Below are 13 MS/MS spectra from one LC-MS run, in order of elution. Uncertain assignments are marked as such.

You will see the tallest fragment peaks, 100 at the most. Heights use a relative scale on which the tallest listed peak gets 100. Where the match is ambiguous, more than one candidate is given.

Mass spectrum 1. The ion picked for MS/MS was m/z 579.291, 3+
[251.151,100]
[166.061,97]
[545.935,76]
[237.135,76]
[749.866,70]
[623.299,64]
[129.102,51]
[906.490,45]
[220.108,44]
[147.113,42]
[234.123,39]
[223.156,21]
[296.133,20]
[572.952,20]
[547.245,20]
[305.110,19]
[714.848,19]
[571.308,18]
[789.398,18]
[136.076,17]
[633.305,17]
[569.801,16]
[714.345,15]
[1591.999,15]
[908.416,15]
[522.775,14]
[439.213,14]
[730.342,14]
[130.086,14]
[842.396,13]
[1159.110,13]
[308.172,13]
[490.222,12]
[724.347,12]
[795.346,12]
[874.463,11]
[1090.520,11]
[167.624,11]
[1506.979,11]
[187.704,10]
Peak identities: 147.113: y1, 439.213: y3, 623.299: y5, 724.347: y6, 1090.520: y9, 714.345: y12++, 749.866: y13++, 545.935: y14+++, 237.135: b2, 308.172: b3, 874.463: b8, 129.102: y1-H2O, 130.086: y1-NH3, 572.952: precursor-H2O+++, 296.133: int. HAS, 136.076: immonium Y, 714.848: y12++ M+1
Rank 1: VHASHITQHTPSYEK via the M+1 peak [confident, 99%]

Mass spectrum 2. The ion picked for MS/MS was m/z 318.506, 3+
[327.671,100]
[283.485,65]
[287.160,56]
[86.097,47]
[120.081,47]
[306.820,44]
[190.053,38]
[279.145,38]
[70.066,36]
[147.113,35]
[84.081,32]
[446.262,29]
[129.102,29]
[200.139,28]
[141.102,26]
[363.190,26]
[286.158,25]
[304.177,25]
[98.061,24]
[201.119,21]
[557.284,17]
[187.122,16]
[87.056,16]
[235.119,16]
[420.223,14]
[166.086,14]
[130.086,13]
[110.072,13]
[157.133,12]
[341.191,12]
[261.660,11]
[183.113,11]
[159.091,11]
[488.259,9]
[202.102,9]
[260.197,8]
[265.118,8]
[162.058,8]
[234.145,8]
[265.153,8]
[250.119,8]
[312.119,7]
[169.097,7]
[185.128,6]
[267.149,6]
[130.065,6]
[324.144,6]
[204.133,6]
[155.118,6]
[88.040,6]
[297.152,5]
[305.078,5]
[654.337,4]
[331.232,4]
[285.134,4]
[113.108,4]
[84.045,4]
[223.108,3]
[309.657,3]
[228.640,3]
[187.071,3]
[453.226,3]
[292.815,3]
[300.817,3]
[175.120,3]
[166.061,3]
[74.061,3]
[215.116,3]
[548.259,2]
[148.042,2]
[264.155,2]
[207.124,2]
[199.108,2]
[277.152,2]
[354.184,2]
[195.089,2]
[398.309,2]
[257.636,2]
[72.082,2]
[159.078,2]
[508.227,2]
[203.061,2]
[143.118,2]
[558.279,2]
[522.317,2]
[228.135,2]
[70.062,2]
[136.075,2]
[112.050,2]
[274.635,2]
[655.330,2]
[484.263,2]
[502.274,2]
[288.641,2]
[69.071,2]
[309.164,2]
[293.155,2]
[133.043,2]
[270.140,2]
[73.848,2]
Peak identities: 147.113: y1, 74.061: y1++, 234.145: y2, 420.223: y3, 557.284: y4, 279.145: y4++, 654.337: y5, 327.671: y5++, 363.190: y6++, 228.135: b2, 267.149: b5++, 129.102: y1-H2O, 130.086: y1-NH3, 202.102: y3-NH3++, 270.140: y4-H2O++, 354.184: y6-H2O++, 87.056: a1, 200.139: a2, 70.066: immonium P, 84.081: immonium K-NH3, 86.097: immonium L/I, 110.072: immonium H, 159.091: immonium W
Rank 1: NLAPHWSK via the M+1 peak [confident, 99%]

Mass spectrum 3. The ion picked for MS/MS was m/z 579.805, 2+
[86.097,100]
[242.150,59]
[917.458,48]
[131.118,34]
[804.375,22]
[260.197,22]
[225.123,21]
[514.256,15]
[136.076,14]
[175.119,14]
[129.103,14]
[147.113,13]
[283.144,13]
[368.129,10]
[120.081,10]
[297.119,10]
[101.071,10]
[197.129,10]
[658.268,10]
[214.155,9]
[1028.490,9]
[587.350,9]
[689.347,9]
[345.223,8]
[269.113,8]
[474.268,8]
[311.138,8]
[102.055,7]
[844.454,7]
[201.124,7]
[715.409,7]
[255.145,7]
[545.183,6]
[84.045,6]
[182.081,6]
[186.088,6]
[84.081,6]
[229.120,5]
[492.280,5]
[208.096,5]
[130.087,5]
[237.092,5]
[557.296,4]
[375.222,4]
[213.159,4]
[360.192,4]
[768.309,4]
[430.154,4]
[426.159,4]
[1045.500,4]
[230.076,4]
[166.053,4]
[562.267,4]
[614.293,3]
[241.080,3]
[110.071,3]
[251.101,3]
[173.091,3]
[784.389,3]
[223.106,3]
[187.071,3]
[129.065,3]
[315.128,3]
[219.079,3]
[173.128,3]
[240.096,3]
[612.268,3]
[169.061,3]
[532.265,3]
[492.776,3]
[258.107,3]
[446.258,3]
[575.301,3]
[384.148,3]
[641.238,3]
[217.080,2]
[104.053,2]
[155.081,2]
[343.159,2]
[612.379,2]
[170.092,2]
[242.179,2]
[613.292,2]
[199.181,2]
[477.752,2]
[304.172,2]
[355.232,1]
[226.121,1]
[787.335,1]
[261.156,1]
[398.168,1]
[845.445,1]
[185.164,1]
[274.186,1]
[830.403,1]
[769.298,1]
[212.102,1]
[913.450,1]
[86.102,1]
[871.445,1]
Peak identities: 147.113: y1, 260.197: y2, 375.222: y3, 446.258: y4, 575.301: y5, 689.347: y6, 804.375: y7, 917.458: y8, 1045.500: y9, 242.150: b2, 355.232: b3, 784.389: b7, 129.103: y1-H2O, 130.087: y1-NH3, 557.296: y5-H2O, 787.335: y7-NH3, 1028.490: y9-NH3, 514.256: y9-H2O++, 225.123: b2-NH3, 214.155: a2, 187.071: int. AD, 201.124: int. ID-CO, 229.120: int. ID, 230.076: int. DN, 297.119: int. NT(+27.99)A-H2O, 315.128: int. NT(+27.99)A, 343.159: int. IDN, 430.154: int. DNT(+27.99)A, 84.045: immonium Q-NH3, 84.081: immonium K-NH3, 86.097: immonium L/I, 101.071: immonium Q
Rank 1: IQIDNT(+27.99)ADIK [probable, 90%]

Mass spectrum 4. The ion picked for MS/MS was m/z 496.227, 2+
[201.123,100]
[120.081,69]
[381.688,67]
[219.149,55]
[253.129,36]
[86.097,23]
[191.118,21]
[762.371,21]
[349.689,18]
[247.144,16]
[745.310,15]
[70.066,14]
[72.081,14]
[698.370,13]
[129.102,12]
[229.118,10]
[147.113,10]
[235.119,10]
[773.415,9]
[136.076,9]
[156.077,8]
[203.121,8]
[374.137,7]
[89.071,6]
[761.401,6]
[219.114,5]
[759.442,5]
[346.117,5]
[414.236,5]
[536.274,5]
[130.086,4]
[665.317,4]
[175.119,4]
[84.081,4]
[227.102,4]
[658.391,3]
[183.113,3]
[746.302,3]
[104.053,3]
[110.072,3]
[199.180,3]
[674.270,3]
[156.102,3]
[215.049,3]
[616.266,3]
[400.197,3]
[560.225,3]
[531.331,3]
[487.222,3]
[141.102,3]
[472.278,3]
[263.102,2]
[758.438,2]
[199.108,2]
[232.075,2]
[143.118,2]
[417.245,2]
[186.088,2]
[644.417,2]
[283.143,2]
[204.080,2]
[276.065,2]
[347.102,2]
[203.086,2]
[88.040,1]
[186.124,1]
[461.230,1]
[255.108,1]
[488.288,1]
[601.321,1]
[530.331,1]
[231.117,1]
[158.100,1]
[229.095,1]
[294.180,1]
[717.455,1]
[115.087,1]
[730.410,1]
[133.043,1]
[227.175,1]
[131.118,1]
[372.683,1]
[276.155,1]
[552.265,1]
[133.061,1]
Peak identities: 156.077: y1, 253.129: y2, 400.197: y3, 560.225: y4, 674.270: y5, 745.310: y6, 247.144: b2, 235.119: y2-H2O, 219.149: a2, 487.222: precursor-H2O++, 346.117: int. ANC(+57.02), 70.066: immonium P, 72.081: immonium V, 110.072: immonium H, 120.081: immonium F, 133.043: immonium C(cam)
Rank 1: FVANC(+57.02)FPH [probable, 85%]

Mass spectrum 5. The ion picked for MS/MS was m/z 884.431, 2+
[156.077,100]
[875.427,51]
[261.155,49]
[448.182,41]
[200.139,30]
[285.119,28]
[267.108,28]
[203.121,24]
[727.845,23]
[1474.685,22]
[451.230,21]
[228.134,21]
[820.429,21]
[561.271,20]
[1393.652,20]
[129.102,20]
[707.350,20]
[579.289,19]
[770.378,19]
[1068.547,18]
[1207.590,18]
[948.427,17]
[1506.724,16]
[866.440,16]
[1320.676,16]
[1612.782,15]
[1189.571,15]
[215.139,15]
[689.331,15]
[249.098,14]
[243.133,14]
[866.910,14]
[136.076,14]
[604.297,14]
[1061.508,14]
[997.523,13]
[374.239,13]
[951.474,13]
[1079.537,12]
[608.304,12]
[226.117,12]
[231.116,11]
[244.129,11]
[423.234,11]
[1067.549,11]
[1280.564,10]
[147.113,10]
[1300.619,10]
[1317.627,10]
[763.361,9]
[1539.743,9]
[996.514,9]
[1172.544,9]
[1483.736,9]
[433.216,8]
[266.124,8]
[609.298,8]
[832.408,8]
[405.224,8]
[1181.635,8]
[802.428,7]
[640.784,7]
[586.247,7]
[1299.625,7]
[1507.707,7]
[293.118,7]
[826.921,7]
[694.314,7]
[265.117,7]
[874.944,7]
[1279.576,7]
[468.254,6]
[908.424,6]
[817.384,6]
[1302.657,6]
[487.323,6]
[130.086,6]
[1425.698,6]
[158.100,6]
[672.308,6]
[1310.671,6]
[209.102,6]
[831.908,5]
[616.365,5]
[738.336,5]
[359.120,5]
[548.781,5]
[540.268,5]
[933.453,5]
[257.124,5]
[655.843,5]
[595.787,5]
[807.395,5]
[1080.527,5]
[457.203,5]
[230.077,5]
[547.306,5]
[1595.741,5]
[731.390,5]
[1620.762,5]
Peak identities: 156.077: y1, 285.119: y2, 448.182: y3, 561.271: y4, 689.331: y5, 817.384: y6, 948.427: y7, 1061.508: y8, 1189.571: y9, 1317.627: y10, 727.845: y11++, 763.361: y12++, 243.133: b2, 451.230: b4, 579.289: b5, 707.350: b6, 820.429: b7, 951.474: b8, 1079.537: b9, 540.268: b9++, 1207.590: b10, 604.297: b10++, 1320.676: b11, 1483.736: b12, 1612.782: b13, 267.108: y2-H2O, 1172.544: y9-NH3, 1299.625: y10-H2O, 1507.707: y12-H2O, 433.216: b4-H2O, 802.428: b7-H2O, 933.453: b8-H2O, 595.787: b10-NH3++, 1302.657: b11-H2O, 1595.741: b13-NH3, 215.139: a2, 423.234: a4, 875.427: precursor-H2O++, 209.102: int. AH, 257.124: int. QQ, 266.124: int. HQ, 136.076: immonium Y, 1300.619: y10-H2O M+1
Rank 1: ELAHQQIMQQIYEH [confident, 99%]

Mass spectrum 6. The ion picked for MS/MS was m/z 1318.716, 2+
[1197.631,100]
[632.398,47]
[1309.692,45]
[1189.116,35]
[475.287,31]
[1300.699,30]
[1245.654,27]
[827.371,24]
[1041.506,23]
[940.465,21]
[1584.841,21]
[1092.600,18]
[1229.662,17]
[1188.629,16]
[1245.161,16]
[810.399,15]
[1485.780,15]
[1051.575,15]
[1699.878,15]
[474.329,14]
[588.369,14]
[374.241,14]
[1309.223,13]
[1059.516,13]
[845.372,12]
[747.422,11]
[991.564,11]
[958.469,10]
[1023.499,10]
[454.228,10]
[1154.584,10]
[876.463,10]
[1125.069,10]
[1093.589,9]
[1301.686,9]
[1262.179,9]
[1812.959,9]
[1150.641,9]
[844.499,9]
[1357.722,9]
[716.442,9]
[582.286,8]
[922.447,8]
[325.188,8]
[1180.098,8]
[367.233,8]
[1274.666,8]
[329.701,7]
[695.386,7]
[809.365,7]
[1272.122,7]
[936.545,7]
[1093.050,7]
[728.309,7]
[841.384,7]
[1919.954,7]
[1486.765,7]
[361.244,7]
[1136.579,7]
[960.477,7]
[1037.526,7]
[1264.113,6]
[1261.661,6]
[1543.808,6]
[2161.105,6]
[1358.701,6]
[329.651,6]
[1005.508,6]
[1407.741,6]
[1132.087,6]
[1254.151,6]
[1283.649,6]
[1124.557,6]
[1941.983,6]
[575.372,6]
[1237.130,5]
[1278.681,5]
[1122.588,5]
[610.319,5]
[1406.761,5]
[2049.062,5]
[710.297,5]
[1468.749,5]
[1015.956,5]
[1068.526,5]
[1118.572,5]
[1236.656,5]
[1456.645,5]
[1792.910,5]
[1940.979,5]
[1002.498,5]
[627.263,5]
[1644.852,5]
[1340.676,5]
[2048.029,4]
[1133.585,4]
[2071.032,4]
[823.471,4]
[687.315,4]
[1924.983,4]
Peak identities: 374.241: y3, 475.287: y4, 588.369: y5, 716.442: y6, 844.499: y7, 991.564: y8, 1092.600: y9, 1229.662: y10, 1357.722: y11, 1485.780: y12, 1584.841: y13, 1699.878: y14, 1812.959: y15, 1197.631: y20++, 1261.661: y21++, 823.471: b7, 936.545: b8, 1051.575: b9, 1150.641: b10, 1278.681: b11, 1406.761: b12, 1543.808: b13, 1644.852: b14, 2048.029: b17, 2161.105: b18, 1188.629: b20++, 1245.161: b21++, 1340.676: y11-NH3, 1468.749: y12-NH3, 1189.116: y20-NH3++, 695.386: b12-NH3++, 1122.588: b19-H2O++, 1180.098: b20-NH3++, 1236.656: b21-NH3++, 1309.223: precursor-H2O++, 1309.692: precursor-NH3++, 325.188: int. PLN, 454.228: int. PLNE, 582.286: int. PLNEQ, 1245.654: b21++ M+1
Rank 1: IKPLNEQLDVQQHTFQQITNLK via the M+1 peak [confident, 99%]

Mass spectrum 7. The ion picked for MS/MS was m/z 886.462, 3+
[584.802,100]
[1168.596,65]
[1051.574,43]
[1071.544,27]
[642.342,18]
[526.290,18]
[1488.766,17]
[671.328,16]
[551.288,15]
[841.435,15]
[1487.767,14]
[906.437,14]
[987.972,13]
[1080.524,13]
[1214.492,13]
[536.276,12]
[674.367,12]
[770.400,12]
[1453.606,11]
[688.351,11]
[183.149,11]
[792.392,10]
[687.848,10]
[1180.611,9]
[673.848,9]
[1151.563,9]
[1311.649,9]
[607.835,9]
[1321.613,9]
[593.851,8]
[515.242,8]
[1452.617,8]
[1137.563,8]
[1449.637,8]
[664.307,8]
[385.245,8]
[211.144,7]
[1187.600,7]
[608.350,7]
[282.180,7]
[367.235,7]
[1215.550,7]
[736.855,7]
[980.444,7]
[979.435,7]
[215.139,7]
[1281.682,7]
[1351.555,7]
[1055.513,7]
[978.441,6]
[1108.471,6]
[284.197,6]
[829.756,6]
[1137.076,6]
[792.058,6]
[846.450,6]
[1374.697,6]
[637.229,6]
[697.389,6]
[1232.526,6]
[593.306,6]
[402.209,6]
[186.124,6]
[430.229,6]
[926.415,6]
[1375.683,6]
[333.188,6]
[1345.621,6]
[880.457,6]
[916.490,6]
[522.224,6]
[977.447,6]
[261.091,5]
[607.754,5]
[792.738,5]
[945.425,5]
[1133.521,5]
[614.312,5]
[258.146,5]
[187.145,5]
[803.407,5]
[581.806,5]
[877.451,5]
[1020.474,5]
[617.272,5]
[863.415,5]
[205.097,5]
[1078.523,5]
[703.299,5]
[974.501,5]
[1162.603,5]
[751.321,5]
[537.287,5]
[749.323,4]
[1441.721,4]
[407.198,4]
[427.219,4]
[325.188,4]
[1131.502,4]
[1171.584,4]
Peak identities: 333.188: y3, 974.501: y9, 1071.544: y10, 536.276: y10++, 1168.596: y11, 584.802: y11++, 1281.682: y12, 1441.721: y13, 427.219: b4, 803.407: b8, 402.209: b8++, 916.490: b9, 551.288: b11++, 607.835: b12++, 1374.697: b13, 687.848: b13++, 1487.767: b14, 841.435: b16++, 1151.563: y11-NH3, 284.197: a3, 688.351: b13++ M+1, 1488.766: b14 M+1
Rank 1: TPLDAAPHIANIC(+57.02)LPPQGDVIETGR via the M+2 peak [probable, 90%]

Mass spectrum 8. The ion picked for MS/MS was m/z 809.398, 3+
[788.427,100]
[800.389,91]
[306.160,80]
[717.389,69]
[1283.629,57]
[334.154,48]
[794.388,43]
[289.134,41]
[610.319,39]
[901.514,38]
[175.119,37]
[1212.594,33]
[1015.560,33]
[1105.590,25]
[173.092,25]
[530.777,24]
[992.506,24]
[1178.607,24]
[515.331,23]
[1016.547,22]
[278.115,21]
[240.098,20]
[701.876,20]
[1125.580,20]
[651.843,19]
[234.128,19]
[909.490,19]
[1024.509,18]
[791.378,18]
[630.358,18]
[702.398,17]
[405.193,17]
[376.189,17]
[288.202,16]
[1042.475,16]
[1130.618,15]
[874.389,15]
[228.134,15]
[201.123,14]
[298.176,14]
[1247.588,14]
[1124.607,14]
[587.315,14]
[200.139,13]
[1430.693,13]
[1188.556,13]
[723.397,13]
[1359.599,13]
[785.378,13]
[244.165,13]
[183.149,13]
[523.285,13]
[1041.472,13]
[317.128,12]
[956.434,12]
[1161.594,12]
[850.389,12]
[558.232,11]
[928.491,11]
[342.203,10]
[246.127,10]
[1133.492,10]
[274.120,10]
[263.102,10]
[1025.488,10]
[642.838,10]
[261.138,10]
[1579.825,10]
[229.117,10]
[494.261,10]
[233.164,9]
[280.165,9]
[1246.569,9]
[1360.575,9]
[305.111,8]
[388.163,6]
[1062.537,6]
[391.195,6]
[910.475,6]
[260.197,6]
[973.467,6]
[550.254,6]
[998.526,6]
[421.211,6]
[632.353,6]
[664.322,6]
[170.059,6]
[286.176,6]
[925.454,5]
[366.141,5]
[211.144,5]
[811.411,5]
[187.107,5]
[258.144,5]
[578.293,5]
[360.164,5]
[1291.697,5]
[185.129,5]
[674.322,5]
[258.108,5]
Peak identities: 175.119: y1, 288.202: y2, 515.331: y4, 630.358: y5, 717.389: y6, 788.427: y7, 901.514: y8, 1015.560: y9, 1178.607: y10, 1291.697: y11, 173.092: b2, 286.176: b3, 874.389: b9, 973.467: b10, 1133.492: b11, 1246.569: b12, 998.526: y9-NH3, 1161.594: y10-NH3, 956.434: b10-NH3, 1212.594: precursor++, 258.144: int. LSG, 391.195: int. IYN
Rank 1: TALSGNTNDVC(+57.02)IYNLASDLNIR via the M+2 peak [confident, 99%]

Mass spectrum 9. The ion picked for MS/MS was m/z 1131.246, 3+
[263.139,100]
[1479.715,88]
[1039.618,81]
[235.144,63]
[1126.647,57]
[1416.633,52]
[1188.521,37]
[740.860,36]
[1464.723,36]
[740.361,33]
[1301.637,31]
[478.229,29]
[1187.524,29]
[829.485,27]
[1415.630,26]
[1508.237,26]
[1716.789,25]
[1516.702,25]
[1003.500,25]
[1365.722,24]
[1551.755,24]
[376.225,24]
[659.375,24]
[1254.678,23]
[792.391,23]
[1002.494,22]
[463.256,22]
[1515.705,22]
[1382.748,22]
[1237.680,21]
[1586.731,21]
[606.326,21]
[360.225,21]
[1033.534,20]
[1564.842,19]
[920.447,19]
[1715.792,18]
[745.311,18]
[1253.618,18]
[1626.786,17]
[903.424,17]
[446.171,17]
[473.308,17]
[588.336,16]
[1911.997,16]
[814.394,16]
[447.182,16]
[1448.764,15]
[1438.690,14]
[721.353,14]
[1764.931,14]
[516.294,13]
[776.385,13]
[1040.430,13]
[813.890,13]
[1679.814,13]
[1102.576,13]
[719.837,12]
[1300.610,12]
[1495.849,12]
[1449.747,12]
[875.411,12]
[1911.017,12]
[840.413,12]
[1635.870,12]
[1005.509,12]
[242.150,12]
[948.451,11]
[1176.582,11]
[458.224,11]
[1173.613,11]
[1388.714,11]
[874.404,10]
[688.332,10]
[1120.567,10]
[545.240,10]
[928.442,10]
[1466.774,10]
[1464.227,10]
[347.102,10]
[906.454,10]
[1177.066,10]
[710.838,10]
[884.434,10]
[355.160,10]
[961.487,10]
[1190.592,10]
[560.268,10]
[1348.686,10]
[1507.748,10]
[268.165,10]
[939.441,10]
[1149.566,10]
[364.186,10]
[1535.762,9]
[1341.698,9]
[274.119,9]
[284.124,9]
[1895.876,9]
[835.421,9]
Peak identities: 360.225: y3, 473.308: y4, 588.336: y5, 659.375: y6, 829.485: y8, 1039.618: y10, 1126.647: y11, 1382.748: y13, 1495.849: y14, 274.119: b2, 1438.690: b12, 719.837: b12++, 1551.755: b13, 776.385: b13++, 1679.814: b14, 840.413: b14++, 1895.876: b16, 948.451: b16++, 1176.582: b20++, 1237.680: y12-NH3, 1365.722: y13-NH3, 710.838: b12-H2O++, 875.411: b15-NH3++, 939.441: b16-H2O++, 1301.637: b23-NH3++, 1507.748: b27-NH3++, 242.150: int. GLA, 268.165: int. PLG, 355.160: int. QEP, 458.224: int. IQSE, 1508.237: b27-NH3++ M+1
Rank 1: SWQEPQHFPTSLIQSEIQQSPLGLADINVK via the M+1 peak [probable, 90%]

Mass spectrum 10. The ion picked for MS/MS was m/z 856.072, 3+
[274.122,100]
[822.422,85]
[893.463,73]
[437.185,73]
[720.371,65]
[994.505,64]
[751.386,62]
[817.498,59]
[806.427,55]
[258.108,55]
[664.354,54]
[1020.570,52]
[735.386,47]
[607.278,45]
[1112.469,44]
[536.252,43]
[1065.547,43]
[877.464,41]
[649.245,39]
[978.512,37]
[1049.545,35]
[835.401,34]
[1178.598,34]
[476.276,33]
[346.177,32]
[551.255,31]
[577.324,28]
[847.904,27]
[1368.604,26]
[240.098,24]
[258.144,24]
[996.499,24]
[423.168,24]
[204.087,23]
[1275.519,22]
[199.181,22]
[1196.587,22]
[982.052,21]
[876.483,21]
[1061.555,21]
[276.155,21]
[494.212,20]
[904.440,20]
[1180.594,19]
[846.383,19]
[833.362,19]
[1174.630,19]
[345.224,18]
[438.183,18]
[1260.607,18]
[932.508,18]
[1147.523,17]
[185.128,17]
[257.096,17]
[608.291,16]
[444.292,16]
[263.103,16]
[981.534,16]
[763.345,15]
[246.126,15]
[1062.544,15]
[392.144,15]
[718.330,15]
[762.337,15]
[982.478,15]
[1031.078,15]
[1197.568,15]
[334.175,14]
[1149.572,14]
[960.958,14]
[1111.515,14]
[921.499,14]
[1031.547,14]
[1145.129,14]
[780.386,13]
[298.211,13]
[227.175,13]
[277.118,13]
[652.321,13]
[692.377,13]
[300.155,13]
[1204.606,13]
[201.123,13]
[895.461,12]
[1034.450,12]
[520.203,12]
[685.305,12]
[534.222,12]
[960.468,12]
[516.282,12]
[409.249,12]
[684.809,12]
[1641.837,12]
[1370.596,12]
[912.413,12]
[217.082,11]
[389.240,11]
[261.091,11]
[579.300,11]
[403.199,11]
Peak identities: 276.155: y2, 652.321: y5, 780.386: y6, 893.463: y7, 1178.598: y10, 551.255: b6, 763.345: b8, 1112.469: b11, 1275.519: b12, 258.144: y2-H2O, 1370.596: b13-H2O
Rank 1: S(+27.99)AGAHVPDSFDYLGDIIQNVYEK [unlikely, 30%] / (+27.99)-SAGAHVPDSFDYLGDIIQNVYEK [unlikely, 5%]
The site of the modification is ambiguous.

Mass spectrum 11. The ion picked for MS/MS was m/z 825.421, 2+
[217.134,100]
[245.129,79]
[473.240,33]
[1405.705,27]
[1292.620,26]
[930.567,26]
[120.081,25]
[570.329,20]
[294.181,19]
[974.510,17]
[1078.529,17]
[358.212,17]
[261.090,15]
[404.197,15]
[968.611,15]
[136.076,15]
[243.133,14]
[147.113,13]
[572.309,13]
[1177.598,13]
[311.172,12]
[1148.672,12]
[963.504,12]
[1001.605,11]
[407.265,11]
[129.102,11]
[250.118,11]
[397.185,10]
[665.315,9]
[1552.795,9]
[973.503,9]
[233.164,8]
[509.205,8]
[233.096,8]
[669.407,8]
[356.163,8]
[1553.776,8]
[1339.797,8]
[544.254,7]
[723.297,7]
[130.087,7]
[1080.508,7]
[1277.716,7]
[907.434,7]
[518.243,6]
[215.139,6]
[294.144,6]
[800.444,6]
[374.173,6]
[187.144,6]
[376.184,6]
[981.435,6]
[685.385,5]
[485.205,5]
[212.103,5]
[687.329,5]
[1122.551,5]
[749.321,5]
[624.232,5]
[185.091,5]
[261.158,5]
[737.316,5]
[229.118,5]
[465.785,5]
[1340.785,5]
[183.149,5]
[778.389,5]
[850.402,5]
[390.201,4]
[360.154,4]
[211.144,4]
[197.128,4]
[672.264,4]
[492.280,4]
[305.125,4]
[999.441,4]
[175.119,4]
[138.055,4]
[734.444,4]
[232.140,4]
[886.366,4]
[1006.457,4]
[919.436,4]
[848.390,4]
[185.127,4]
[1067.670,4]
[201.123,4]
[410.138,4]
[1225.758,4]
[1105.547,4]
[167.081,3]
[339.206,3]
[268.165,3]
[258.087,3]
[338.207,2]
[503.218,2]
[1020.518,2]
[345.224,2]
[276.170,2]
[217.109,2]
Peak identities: 147.113: y1, 294.181: y2, 407.265: y3, 570.329: y4, 800.444: y6, 963.504: y7, 1078.529: y8, 1177.598: y9, 1292.620: y10, 1405.705: y11, 1552.795: y12, 245.129: b2, 358.212: b3, 473.240: b4, 572.309: b5, 687.329: b6, 850.402: b7, 981.435: b8, 1080.508: b9, 129.102: y1-H2O, 130.087: y1-NH3, 276.170: y2-H2O, 217.134: a2, 201.123: int. LD-CO, 229.118: int. LD, 233.164: int. FL-CO, 261.158: int. FL, 376.184: int. FLD, 410.138: int. DYM, 509.205: int. VDYM, 120.081: immonium F, 136.076: immonium Y
Rank 1: PFLDVDYMVYLFK [confident, 99%]

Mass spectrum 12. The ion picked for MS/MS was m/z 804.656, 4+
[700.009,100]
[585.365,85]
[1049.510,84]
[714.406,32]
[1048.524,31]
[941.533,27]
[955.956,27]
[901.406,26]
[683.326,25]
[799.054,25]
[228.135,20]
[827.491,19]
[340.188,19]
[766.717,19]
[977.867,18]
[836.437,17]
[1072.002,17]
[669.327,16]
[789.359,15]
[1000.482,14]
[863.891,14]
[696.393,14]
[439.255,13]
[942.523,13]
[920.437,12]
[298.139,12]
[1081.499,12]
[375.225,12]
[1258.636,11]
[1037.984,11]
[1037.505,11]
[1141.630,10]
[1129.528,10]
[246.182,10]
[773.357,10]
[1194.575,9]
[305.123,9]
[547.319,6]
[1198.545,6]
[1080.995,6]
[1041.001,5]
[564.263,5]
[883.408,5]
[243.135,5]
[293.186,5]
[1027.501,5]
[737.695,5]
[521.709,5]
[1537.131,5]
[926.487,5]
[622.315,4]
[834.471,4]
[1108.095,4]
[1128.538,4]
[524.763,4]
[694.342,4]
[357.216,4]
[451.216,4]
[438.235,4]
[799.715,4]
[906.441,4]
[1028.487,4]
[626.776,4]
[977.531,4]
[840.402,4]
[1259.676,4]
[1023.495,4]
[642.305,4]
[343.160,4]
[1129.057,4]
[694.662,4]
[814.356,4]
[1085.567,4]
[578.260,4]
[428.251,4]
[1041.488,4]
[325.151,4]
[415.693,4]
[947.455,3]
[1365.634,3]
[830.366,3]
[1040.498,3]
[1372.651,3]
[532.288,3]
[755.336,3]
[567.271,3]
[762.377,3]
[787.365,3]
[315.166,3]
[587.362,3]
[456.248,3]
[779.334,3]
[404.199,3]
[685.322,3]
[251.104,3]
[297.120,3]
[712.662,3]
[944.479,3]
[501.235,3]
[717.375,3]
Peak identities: 246.182: y2, 375.225: y3, 585.365: y5, 293.186: y5++, 714.406: y6, 827.491: y7, 941.533: y8, 1141.630: y10, 343.160: b4, 456.248: b5, 642.305: b7, 773.357: b8, 830.366: b9, 901.406: b10, 1000.482: b11, 1129.528: b12, 863.891: b17++, 920.437: b18++, 955.956: b19++, 1037.505: b20++, 1080.995: b21++, 1194.575: b23++, 357.216: y3-H2O, 696.393: y6-H2O, 325.151: b4-H2O, 438.235: b5-H2O, 567.271: b6-H2O, 755.336: b8-H2O, 883.408: b10-H2O, 1198.545: b13-H2O, 1028.487: b20-H2O++, 1072.002: b21-H2O++, 1128.538: b22-H2O++, 315.166: a4, 428.251: a5, 228.135: int. GAV, 340.188: int. LEP, 439.255: int. PIEV, 1081.499: b21++ M+1
Rank 1: SPGTLEGMGAVESIMEHIAYSLNLEPIEVK via the M+1 peak [confident, 98%]

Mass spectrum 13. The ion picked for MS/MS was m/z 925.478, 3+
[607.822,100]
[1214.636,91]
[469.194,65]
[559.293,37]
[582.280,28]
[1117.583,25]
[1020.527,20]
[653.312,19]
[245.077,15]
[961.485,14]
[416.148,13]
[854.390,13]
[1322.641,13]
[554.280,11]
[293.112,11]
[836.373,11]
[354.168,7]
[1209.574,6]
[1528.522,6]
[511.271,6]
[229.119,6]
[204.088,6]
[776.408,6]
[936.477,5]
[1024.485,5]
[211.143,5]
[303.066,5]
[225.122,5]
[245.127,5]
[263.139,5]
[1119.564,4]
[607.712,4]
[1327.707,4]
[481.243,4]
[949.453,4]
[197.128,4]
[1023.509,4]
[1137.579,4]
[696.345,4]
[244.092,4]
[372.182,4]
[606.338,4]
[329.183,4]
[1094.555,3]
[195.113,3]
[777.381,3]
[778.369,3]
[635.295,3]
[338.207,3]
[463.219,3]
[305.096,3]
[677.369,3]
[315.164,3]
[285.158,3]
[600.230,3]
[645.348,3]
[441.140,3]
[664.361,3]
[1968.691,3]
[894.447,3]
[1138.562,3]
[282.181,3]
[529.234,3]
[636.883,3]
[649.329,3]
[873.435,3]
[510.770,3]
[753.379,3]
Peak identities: 776.408: y7, 1020.527: y9, 510.770: y9++, 1117.583: y10, 559.293: y10++, 1214.636: y11, 607.822: y11++, 1327.707: y12, 664.361: y12++, 372.182: b3, 225.122: b2-H2O, 354.168: b3-H2O, 469.194: b4-H2O, 582.280: b5-H2O, 653.312: b6-H2O, 854.390: b8-H2O, 1024.485: b10-H2O, 1137.579: b11-H2O, 1138.562: b11-NH3, 195.113: int. PP, 211.143: int. LP, 229.119: int. DL, 245.077: int. ED, 245.127: int. PF, 293.112: int. YE, 315.164: int. NSL, 463.219: int. GIYE
Rank 1: Q(+0.98)LEDLANSLGIYELPPPFMSAAQLR [likely, 75%] / QLEDLANSLGIYELPPPFMSAAQLR via the M+1 peak [unlikely, 15%]
A deamidated peptide is hard to tell from a heavier isotope of the unmodified one.

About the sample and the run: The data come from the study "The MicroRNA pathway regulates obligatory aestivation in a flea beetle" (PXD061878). Taxon: Psylliodes chrysocephalus. Recorded for this sample: material: whole body, adult females (pool of 4). Enzyme used for proteolysis: trypsin. Instrument and fragmentation method: Q Exactive, HCD.